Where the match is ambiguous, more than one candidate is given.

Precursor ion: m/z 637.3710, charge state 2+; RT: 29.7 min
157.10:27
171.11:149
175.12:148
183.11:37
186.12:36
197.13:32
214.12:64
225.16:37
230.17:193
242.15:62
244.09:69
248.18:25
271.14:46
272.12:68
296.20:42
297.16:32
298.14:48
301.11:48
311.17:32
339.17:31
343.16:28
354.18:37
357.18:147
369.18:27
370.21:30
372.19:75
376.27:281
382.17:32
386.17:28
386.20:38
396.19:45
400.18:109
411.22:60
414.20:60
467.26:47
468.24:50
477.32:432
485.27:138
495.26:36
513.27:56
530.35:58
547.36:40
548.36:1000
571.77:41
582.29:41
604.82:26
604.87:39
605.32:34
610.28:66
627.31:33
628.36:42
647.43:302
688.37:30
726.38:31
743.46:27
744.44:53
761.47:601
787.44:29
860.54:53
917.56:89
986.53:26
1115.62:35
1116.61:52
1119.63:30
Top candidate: [TMT6plex]-SEELVQAIR
Assignment confidence: 40%
Observed mass: 1272.727 Da
Peaks accounted for:
175.12,y1
688.37,b4
787.44,b5
986.53,b7
628.36,parent-H2O++
230.17,intact tag

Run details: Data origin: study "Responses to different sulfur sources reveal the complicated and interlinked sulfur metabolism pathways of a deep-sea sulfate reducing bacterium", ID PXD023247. Taxon: Oceanidesulfovibrio marinus. Recorded for this sample: run type: fraction series; strain: CS1; material: cells. enzyme=trypsin. MS instrument: Q Exactive Plus | fragmentation: HCD.